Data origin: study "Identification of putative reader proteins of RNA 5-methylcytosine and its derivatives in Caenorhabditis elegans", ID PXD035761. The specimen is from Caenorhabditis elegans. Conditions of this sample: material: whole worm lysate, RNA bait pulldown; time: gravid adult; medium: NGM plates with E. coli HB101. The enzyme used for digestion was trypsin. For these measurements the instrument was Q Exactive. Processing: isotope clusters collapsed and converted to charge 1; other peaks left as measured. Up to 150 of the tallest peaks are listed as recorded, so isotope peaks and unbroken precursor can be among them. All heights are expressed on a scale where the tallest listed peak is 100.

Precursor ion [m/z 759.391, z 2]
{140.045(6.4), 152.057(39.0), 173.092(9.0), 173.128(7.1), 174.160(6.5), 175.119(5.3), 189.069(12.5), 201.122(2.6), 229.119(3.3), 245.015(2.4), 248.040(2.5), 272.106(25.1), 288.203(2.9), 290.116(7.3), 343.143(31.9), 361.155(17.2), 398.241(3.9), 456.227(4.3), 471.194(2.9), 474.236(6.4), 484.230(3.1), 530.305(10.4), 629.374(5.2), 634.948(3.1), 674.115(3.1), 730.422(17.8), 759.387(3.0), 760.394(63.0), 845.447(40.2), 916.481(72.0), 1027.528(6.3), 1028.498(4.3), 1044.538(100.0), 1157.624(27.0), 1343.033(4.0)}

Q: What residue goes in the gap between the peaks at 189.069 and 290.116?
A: Between the peaks lies a gap of 101.047, matching threonine (T), for which the residue mass is 101.048.

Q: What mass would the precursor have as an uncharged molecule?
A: Subtract 1.00728 from the m/z and multiply the result by 2: 1516.767 Da.

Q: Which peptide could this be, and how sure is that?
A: GMTALQADTVQNLR (99%)

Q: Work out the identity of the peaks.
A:
ion	m/z
TA internal	173.092
TV-CO internal	173.128
y1	175.119
b2	189.069
TV internal	201.122
b3-H2O	272.106
y2	288.203
b3	290.116
b4-H2O	343.143
b4	361.155
b5-H2O	456.227
b5	474.236
y4	530.305
y5	629.374
y6	730.422
prec++	759.387
y7	845.447
y8	916.481
y9-NH3	1027.528
y9	1044.538
y10	1157.624

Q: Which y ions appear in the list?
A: y1, y2, y4, y5, y6, y7, y8, y9 and y10.

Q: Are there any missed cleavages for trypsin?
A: None were missed.